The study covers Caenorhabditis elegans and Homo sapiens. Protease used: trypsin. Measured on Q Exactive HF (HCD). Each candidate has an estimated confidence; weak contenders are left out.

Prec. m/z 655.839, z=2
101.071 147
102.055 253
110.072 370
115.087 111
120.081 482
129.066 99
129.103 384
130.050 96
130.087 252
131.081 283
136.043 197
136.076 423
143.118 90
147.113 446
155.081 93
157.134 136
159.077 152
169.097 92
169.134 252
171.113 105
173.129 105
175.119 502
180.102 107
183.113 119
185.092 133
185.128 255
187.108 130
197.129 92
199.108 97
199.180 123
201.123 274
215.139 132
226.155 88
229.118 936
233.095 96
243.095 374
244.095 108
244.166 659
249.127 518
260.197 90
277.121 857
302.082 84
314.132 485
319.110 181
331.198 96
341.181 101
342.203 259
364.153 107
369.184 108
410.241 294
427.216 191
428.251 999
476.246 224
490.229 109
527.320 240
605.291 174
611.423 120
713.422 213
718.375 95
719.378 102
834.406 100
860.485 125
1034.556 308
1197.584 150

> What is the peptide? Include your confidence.
IM(diox)SSFSVVPSPK
Certainty: good

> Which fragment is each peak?
120.081 = F immonium, 129.103 = y(1)-H2O+, 130.087 = y(1)-NH3+, 147.113 = y(1)+, 226.155 = y(2)-H2O+, 244.166 = y(2)+, 249.127 = a(2)+, 277.121 = b(2)+, 331.198 = y(3)+, 364.153 = b(3)+, 410.241 = y(4)-H2O+, 428.251 = y(4)+, 527.320 = y(5)+, 713.422 = y(7)+, 860.485 = y(8)+, 1034.556 = y(10)+, 1197.584 = y(11)+